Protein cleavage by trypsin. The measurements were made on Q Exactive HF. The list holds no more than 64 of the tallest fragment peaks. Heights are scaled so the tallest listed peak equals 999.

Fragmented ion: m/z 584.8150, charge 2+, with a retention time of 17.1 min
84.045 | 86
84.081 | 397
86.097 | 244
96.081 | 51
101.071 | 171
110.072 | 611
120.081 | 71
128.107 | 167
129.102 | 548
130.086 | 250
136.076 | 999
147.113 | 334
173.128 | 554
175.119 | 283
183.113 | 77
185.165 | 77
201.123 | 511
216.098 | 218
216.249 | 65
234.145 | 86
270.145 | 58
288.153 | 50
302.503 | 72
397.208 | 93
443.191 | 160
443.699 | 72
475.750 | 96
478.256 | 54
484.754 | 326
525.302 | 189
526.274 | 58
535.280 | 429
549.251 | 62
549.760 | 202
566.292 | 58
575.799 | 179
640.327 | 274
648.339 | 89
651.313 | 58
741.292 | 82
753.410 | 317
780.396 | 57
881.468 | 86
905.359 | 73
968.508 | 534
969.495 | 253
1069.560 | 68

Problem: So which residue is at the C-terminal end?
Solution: Lysine, symbol K.

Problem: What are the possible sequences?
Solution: VTSQIDKYSK 99%

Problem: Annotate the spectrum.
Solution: 147.11: y1, 234.15: y2, 397.21: y3, 525.30: y4, 640.33: y5, 753.41: y6, 881.47: y7, 968.51: y8, 484.75: y8 2+, 1069.56: y9, 535.28: y9 2+, 201.12: b2, 288.15: b3, 129.10: y1-H2O, 130.09: y1-NH3, 475.75: y8-H2O 2+, 526.27: y9-H2O 2+, 183.11: b2-H2O, 270.15: b3-H2O, 173.13: a2, 575.80: precursor-H2O 2+, 216.10: internal SQ, 84.05: Imm-Q-NH3, 84.08: Imm-K-NH3, 86.10: Imm-L/I, 101.07: Imm-Q, 136.08: Imm-Y

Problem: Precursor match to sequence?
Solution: Compared with the calculated m/z (584.8141), the error amounts to +1.6 ppm.